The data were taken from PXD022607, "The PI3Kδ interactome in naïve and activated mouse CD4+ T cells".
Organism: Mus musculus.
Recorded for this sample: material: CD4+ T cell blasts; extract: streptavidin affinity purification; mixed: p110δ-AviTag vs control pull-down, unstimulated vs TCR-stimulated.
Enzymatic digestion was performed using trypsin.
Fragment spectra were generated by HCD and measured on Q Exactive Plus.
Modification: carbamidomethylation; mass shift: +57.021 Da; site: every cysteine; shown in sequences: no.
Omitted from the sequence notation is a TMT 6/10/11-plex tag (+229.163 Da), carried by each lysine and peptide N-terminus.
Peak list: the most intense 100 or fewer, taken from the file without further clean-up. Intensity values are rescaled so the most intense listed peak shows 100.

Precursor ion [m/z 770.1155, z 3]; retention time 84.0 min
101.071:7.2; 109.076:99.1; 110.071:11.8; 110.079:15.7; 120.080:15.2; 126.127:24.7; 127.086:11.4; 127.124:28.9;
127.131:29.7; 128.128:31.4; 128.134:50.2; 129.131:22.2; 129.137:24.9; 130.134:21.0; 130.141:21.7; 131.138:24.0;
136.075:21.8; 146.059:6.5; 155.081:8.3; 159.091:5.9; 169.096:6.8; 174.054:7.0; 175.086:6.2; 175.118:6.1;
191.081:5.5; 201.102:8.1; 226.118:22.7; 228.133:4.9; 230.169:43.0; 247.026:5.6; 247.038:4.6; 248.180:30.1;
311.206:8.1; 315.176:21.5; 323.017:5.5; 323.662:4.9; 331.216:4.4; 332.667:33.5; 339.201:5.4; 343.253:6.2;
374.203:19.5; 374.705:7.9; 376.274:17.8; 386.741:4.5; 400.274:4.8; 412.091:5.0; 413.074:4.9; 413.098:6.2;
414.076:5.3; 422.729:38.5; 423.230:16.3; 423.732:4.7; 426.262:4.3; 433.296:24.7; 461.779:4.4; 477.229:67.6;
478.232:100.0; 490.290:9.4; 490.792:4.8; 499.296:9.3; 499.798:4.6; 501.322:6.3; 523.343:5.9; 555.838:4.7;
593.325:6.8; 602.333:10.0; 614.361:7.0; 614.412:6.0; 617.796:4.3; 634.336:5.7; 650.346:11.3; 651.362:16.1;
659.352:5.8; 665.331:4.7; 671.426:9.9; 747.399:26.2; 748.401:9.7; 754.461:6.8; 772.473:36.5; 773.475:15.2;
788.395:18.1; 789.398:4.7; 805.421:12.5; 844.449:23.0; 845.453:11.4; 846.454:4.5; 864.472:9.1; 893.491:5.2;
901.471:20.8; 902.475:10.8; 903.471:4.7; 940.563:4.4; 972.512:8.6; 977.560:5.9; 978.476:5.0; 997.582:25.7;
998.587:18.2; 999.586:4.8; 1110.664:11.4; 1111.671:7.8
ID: TLGLGTPAGILLAGPPGCGK (confident, 99%)
Modifications: only the fixed ones; Elemental formula: C98[13C]8H180N24[15N]2O28S; Explained intensity: 51%; Bond coverage: 15 of 19; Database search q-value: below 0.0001; From protein: Nuclear valosin-containing protein-like (Nvl, Q9DBY8); Position in protein: 608-627
Peak labels: tag reporter at 126.127 | tag reporter at 127.124 | tag reporter at 127.131 | tag reporter at 128.128 | tag reporter at 128.134 | tag reporter at 129.131 | tag reporter at 129.137 | tag reporter at 130.134 | tag reporter at 130.141 | tag reporter at 131.138 | int(PAG) at 226.118 | int(GLG) at 228.133 | whole tag at 230.169 | b1 at 331.216 | int(PAGI) at 339.201 | y5²⁺ at 374.203 | y5²⁺ M+1 at 374.705 | y1 at 376.274 | y6²⁺ at 422.729 | y6²⁺ M+1 at 423.230 | y6²⁺ M+2 at 423.732 | y2 at 433.296 | b3 at 501.322 | y3 at 593.325 | y4 at 650.346 | b5 at 671.426 | y5 at 747.399 | y5 M+1 at 748.401 | b6-H2O at 754.461 | b6 at 772.473 | b6 M+1 at 773.475 | y6 at 844.449 | y6 M+1 at 845.453 | y6 M+2 at 846.454 | y7 at 901.471 | y7 M+1 at 902.475 | y7 M+2 at 903.471 | b8 at 940.563 | y8 at 972.512 | b9 at 997.582 | b9 M+1 at 998.587 | b9 M+2 at 999.586 | b10 at 1110.664 | b10 M+1 at 1111.671